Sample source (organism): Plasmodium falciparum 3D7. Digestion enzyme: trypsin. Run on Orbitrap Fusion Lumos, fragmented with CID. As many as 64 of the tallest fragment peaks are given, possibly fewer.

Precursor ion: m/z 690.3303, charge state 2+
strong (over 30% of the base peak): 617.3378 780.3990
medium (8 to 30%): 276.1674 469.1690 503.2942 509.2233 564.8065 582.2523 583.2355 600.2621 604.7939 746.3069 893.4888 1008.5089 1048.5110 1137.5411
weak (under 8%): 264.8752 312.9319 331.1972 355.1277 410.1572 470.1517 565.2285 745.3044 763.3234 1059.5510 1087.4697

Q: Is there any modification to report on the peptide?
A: Negative.

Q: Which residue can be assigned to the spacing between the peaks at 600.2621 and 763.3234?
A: Here the gap is 163.0613, a match for tyrosine (Y) with its residue mass of 163.0633.

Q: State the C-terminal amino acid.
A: Residue: arginine (R).

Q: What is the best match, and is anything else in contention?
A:
1. GNAEDIYNNLTR [very high, 99%]

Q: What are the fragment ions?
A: y6 (780.3990) | y5 (617.3378) | b6 (600.2621) | y8 (1008.5089) | y7 (893.4888) | y4 (503.2942) | b6-NH3 (583.2355) | y2 (276.1674) | y9 (1137.5411) | b6-H2O (582.2523) | b7-NH3 (746.3069) | y10 2+ (604.7939) | b5-H2O (469.1690) | b7 (763.3234) | b5-NH3 (470.1517) | b10-NH3 (1087.4697) | b7-H2O (745.3044) | b4-NH3 (355.1277)